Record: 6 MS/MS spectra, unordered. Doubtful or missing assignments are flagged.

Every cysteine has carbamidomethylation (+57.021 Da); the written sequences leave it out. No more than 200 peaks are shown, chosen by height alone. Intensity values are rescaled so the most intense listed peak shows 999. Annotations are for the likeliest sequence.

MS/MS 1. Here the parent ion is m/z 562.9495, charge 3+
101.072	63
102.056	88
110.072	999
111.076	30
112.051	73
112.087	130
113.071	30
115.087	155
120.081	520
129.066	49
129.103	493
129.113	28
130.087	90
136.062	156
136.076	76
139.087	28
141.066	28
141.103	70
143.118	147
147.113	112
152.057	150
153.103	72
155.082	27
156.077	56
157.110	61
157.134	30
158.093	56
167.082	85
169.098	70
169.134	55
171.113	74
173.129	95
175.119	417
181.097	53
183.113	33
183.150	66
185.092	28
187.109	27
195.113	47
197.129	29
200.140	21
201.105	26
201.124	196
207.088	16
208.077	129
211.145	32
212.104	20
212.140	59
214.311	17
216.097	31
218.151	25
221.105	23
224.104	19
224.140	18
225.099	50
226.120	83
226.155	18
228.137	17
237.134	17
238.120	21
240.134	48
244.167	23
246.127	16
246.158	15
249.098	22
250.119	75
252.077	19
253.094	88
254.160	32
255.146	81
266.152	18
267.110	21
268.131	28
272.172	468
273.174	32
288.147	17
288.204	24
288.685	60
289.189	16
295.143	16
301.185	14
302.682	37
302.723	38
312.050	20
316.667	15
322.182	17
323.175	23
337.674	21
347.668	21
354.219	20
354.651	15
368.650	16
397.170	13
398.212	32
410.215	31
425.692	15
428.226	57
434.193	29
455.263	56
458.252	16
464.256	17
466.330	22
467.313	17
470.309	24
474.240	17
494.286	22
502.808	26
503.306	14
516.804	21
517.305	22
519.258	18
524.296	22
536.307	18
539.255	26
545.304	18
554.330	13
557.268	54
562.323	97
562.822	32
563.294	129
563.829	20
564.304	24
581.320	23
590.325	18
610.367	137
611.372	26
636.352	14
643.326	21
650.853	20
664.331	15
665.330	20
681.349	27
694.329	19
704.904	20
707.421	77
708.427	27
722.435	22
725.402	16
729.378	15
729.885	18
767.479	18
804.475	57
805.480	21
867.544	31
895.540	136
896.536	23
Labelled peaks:
101.072	Imm-Q
102.056	Imm-E
110.072	Imm-H
111.076	Imm-H isotope
112.087	Imm-R-NH3
129.113	Imm-R
157.110	y1-H2O
158.093	y1-NH3
173.129	a2
175.119	y1
183.113	b2-H2O
201.124	b2
254.160	y2-H2O
255.146	y2-NH3
272.172	y2
273.174	y2 isotope
347.668	y6-H3PO4^2
428.226	y4-H3PO4
470.309	b4
516.804	b9^2
517.305	b9^2 isotope
557.268	p-NH3^3
563.294	int(PLSQH)
581.320	b10^2
694.329	y6-H3PO4
767.479	b7
867.544	a8
895.540	b8
896.536	b8 isotope
Candidate: LSIRPLSQHESS[Phospho]PR
How sure: probable, 85%
Next best: LSIRPLSQHES[Phospho]SPR [unlikely, 15%]

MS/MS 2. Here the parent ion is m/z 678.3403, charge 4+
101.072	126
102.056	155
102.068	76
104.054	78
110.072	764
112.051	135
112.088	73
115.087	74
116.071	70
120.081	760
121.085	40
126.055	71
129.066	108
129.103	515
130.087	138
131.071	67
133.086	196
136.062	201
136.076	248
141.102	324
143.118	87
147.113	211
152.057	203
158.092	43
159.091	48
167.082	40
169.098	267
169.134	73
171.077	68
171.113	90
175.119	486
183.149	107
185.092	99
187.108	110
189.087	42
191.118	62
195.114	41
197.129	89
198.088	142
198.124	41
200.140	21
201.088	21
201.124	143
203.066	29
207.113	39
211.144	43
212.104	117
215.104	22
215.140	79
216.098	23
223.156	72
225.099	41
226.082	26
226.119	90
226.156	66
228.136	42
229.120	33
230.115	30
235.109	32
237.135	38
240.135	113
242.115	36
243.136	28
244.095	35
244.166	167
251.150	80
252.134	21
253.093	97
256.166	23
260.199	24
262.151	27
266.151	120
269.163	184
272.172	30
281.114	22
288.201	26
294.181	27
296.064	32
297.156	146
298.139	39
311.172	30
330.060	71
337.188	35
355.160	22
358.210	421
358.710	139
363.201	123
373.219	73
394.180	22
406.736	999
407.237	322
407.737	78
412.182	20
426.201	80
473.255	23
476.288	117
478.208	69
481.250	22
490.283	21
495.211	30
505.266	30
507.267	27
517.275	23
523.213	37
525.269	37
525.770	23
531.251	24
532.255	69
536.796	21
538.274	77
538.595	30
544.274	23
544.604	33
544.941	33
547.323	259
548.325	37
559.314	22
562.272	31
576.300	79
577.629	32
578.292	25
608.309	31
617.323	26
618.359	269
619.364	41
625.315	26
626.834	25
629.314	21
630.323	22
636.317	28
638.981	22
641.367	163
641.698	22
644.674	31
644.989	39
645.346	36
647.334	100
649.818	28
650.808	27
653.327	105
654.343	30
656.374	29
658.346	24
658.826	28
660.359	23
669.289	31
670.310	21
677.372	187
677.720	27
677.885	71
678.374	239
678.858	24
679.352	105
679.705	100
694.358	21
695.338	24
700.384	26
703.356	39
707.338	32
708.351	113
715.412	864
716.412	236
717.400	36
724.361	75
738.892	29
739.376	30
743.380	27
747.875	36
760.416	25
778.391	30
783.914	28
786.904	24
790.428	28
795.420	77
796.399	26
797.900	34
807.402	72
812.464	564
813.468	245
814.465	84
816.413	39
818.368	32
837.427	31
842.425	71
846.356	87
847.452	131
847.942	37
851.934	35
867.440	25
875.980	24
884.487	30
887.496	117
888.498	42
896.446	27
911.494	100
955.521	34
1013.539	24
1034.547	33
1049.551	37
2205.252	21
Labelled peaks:
101.072	a2
102.056	Imm-E
104.054	Imm-M
110.072	Imm-H
112.088	Imm-R-NH3
129.066	b2
141.102	int(PA-CO)
143.118	int(AV-CO)
158.092	y1-NH3
169.098	int(PA)
169.134	int(VP-CO)
171.077	int(ST-H2O)
171.113	int(AV)
175.119	y1
189.087	int(ST)
195.114	int(PP)
197.129	int(VP)
198.088	b3-H3PO4
200.140	int(NL-CO)
201.124	int(VE-CO)
215.140	int(LT)
216.098	int(EN-CO)
223.156	int(LH-CO)
225.099	int(HS)
226.082	int(EN-H2O)
228.136	int(NL)
229.120	int(VE)
240.135	int(PAA)
244.095	int(EN)
251.150	int(LH)
256.166	int(LAA)
262.151	y2
266.151	int(PPA)
294.181	int(VPP)
296.064	b3
297.156	b4-H3PO4
337.188	int(PPAA)
358.210	y7^2
358.710	y7^2 isotope
363.201	y3
406.736	y8^2
407.237	y8^2 isotope
407.737	y8^2 2nd isotope
426.201	b5-H3PO4
476.288	y4
547.323	y5
548.325	y5 isotope
618.359	y6
619.364	y6 isotope
645.346	y13-H2O^2
653.327	b7-H3PO4
715.412	y7
716.412	y7 isotope
724.361	b8-H3PO4
796.399	y15^2
812.464	y8
813.468	y8 isotope
814.465	y8 2nd isotope
Candidate: AGS[Phospho]VENLAALLHM[Oxidation]HSTAVPPAALTSR
How sure: likely, 80%
Next best: AGSVENLAALLHM[Oxidation]HS[Phospho]TAVPPAALTSR [unlikely, 10%]; AGSVENLAALLHM[Oxidation]HST[Phospho]AVPPAALTSR [unlikely, 5%]

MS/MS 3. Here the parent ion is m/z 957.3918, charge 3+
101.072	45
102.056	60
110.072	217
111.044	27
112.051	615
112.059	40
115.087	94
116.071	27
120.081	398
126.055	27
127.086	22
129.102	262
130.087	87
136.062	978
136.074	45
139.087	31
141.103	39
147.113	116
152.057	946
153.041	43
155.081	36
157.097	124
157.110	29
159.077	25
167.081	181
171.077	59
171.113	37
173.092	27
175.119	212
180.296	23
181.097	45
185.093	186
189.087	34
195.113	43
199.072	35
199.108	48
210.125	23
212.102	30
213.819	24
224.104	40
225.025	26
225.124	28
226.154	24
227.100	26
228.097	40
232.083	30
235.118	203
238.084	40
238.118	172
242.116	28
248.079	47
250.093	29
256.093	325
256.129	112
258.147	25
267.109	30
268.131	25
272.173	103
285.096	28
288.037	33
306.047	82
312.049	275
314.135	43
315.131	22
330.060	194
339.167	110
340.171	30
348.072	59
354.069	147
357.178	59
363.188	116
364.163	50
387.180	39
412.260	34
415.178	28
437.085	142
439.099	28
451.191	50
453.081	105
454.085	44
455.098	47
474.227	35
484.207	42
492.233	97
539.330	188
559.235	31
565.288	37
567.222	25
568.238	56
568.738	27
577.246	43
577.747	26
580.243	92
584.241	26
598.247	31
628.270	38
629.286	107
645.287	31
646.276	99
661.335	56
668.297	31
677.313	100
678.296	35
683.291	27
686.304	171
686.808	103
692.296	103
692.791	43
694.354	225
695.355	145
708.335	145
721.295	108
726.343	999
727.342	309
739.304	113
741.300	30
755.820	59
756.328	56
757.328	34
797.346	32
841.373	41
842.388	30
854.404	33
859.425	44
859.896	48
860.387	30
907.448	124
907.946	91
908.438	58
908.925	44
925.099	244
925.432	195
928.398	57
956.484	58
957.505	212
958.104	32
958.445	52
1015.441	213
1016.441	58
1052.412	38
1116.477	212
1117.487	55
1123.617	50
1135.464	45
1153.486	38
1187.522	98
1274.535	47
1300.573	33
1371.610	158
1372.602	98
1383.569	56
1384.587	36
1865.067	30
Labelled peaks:
102.056	Imm-E
110.072	Imm-H
120.081	Imm-F
129.102	y1-H2O
130.087	y1-NH3
147.113	y1
173.092	y3-H2O^2
225.025	b2
238.118	int(PSA-H2O)
256.093	b3-H3PO4
256.129	int(PSA)
258.147	y2-H2O
314.135	int(PTD)
354.069	b3
357.178	int(TPSA)
363.188	y3
364.163	int(PHE)
451.191	int(HPTD)
474.227	y4-H2O
492.233	y4
577.246	b12-H3PO4^2
577.747	b12-H3PO4^2 isotope
629.286	y5
677.313	y13-H2O^2
686.304	y13^2
686.808	y13^2 isotope
708.335	y6-H2O
726.343	y6
727.342	y6 isotope
739.304	b8-H3PO4
841.373	y7
928.398	y8
1015.441	y9
1016.441	y9 isotope
1052.412	b11-H3PO4
1116.477	y10
1117.487	y10 isotope
1153.486	b12-H3PO4
1187.522	y11
1274.535	y12
1371.610	y13
1372.602	y13 isotope
Candidate: S[Phospho]GESTASHPTDTFTPSATSSDPHESEK
How sure: probable, 85%
Next best: SGES[Phospho]TASHPTDTFTPSATSSDPHESEK [unlikely, 5%]

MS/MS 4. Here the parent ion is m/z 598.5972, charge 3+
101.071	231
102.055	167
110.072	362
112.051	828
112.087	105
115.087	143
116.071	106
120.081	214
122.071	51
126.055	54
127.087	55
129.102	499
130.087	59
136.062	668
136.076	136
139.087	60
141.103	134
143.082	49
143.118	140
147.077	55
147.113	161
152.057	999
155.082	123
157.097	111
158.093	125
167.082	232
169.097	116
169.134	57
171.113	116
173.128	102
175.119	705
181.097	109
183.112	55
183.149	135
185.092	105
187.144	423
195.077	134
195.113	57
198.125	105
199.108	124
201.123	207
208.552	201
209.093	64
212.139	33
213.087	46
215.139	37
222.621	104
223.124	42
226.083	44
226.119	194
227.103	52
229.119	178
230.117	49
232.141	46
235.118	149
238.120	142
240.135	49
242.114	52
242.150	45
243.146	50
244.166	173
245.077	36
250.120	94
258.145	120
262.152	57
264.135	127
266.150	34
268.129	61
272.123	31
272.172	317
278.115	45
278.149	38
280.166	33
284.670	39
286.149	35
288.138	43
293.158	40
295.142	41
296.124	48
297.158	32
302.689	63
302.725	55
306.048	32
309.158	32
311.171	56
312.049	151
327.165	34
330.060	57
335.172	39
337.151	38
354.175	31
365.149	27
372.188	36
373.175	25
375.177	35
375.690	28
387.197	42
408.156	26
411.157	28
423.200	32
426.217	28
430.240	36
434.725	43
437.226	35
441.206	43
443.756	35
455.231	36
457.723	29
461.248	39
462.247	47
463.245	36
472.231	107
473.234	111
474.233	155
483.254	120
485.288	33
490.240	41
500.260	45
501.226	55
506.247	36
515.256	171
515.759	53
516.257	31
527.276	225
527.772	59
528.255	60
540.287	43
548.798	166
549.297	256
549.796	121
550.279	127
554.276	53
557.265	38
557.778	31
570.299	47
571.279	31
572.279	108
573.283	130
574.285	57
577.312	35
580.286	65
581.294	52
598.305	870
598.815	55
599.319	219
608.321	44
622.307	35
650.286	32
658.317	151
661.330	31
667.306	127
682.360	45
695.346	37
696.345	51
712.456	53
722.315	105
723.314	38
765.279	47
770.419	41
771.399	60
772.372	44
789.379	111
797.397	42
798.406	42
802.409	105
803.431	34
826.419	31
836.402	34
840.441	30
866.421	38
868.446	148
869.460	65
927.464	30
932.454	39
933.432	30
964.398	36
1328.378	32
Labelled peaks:
102.055	Imm-E
112.087	Imm-R-NH3
158.093	y1-NH3
175.119	y1
226.119	b2-NH3
243.146	b2
354.175	b3-H2O
372.188	b3
387.197	y3
441.206	b4-H3PO4
457.723	y8-H2O^2
474.233	y4
483.254	y9-CH4SO^2
506.247	y9-H2O^2
515.256	y9^2
515.759	y9^2 isotope
516.257	y9^2 2nd isotope
557.265	y5-CH4SO
658.317	y6-CH4SO
667.306	b6-H3PO4
722.315	y6
723.314	y6 isotope
765.279	b6
771.399	y7-CH4SO
932.454	y8
Candidate: NKES[Phospho]PEPPLTM[Oxidation]SPDR
How sure: probable, 90%

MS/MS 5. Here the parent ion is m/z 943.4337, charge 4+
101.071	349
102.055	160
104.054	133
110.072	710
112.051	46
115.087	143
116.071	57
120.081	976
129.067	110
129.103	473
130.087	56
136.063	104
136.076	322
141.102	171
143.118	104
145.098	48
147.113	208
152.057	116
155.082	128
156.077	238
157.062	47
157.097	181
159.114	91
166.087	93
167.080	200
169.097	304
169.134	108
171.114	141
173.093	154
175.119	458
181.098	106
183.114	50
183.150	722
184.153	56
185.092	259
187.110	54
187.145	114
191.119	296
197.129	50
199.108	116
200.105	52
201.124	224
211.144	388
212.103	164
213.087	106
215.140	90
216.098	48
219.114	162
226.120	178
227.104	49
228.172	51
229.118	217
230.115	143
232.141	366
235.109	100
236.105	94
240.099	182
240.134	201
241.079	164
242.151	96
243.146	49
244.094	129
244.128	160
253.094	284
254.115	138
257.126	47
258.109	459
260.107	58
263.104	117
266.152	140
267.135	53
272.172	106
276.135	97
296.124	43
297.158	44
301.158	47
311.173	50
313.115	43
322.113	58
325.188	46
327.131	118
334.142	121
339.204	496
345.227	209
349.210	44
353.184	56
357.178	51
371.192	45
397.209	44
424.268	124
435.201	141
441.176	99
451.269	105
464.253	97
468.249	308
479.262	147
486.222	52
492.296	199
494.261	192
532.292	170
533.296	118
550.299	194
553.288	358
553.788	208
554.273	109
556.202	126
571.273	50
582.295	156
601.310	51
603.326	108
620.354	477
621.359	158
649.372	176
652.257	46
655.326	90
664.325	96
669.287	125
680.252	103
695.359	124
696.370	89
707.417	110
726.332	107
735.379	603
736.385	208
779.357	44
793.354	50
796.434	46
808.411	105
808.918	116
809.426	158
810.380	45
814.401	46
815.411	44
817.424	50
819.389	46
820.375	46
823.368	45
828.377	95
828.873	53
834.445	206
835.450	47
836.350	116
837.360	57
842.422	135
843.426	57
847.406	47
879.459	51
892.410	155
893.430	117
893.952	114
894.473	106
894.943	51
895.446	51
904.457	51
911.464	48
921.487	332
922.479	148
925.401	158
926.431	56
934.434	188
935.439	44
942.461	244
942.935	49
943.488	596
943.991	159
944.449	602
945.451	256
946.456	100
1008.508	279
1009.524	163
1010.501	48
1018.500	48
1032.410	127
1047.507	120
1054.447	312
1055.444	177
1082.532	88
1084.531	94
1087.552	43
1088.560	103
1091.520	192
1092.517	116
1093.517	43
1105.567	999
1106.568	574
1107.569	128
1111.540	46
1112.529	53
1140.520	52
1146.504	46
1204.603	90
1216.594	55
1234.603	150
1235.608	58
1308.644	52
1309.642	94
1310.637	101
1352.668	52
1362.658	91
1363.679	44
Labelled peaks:
101.071	Imm-Q
102.055	Imm-E
120.081	Imm-F
136.076	Imm-Y
175.119	y1
191.119	a2
219.114	b2
232.141	y2
266.152	int(PPA)
276.135	b3
339.204	int(PIQ)
345.227	y3
353.184	int(IQE-H2O)
357.178	int(QDL)
371.192	int(IQE)
397.209	int(PALD)
468.249	int(PIQE)
486.222	int(PSSVD)
492.296	y4
494.261	int(PPALD)
553.288	y10^2
553.788	y10^2 isotope
603.326	y5-NH3
620.354	y5
621.359	y5 isotope
735.379	y6
736.385	y6 isotope
793.354	b7-NH3
810.380	b7
817.424	y7-NH3
834.445	y7
835.450	y7 isotope
904.457	y8-NH3
921.487	y8
925.401	b8
1008.508	y9
1054.447	b9
1055.444	b9 isotope
1087.552	y10-H2O
1088.560	y10-NH3
1105.567	y10
1106.568	y10 isotope
1107.569	y10 2nd isotope
1111.540	y29^3
1112.529	y19^2
1216.594	y11-H2O
1234.603	y11
1235.608	y11 isotope
1310.637	y23^2
1362.658	y12
Candidate: AFGYNKEDEPPALDS[Phospho]QQDLPIQEPSSVDQFLGR
How sure: probable, 90%

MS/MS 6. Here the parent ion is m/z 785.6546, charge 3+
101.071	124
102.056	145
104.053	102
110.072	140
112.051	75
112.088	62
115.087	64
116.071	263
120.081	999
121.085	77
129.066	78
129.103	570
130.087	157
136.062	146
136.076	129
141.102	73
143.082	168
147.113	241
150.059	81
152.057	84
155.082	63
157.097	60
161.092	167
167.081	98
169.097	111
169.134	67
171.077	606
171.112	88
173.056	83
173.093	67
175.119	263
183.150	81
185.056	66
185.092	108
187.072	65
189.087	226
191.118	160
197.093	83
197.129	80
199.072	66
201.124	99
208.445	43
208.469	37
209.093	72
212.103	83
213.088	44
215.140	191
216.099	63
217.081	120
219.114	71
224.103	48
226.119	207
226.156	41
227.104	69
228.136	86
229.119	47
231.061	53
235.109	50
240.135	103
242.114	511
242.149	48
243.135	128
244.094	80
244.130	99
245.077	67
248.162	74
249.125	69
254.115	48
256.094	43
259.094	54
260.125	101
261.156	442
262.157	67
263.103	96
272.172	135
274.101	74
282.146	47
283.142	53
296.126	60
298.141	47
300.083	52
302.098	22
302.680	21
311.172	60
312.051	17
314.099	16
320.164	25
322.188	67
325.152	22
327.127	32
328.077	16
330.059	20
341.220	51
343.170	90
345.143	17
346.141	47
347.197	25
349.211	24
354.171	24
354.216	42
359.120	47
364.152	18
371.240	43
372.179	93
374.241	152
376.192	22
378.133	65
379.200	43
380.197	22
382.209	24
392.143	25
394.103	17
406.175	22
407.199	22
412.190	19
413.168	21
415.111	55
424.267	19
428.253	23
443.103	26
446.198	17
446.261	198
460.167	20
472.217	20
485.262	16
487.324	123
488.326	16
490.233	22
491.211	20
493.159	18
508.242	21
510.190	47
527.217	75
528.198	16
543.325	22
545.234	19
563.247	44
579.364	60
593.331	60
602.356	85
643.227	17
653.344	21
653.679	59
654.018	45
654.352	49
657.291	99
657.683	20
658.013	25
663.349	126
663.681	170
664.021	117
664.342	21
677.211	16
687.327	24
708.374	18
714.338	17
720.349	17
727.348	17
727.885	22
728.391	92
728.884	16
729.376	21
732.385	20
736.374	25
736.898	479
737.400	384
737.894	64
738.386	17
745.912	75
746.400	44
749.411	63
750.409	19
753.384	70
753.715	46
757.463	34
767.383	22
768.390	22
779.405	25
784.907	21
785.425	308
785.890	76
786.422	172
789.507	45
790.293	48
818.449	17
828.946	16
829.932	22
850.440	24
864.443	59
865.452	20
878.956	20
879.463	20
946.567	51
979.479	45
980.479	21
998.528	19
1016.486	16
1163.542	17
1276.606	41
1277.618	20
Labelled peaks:
120.081	Imm-F
121.085	Imm-F isotope
129.103	y1-H2O
130.087	y1-NH3
147.113	y1
161.092	a2
171.077	b2-H2O
189.087	b2
242.114	b3-H2O
244.094	int(DGA)
244.130	y2-NH3
256.094	int(TDG-H2O)
260.125	b3
261.156	y2
262.157	y2 isotope
274.101	int(TDG)
302.098	int(ADD)
341.220	int(LLN)
345.143	int(TDGA)
346.141	int(FTD-H2O)
359.120	int(DGAD)
364.152	int(FTD)
374.241	y3
378.133	int(DDF)
379.200	a4
407.199	b4
487.324	y4
488.326	y4 isotope
490.233	y8^2
491.211	int(DFDL)
493.159	int(DDDF)
508.242	b5
602.356	y5
732.385	y6-NH3
749.411	y6
750.409	y6 isotope
864.443	y7
865.452	y7 isotope
979.479	y8
980.479	y8 isotope
1276.606	y11-H3PO4
1277.618	y11-H3PO4 isotope
Candidate: STAFTDGADDLS[Phospho]DDDFDLLNK
How sure: likely, 80%
Next best: STAFT[Phospho]DGADDLSDDDFDLLNK [unlikely, 5%]

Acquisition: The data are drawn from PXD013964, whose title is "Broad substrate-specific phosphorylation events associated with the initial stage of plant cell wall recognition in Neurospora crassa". The biological source of the sample is Neurospora crassa. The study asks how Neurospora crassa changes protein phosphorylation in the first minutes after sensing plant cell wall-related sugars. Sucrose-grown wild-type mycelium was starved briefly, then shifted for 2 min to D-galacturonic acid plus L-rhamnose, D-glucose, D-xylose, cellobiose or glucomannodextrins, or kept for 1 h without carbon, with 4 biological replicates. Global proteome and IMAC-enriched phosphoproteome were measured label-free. Peptides were produced with trypsin as the protease. Measurements were performed with Q Exactive as the instrument.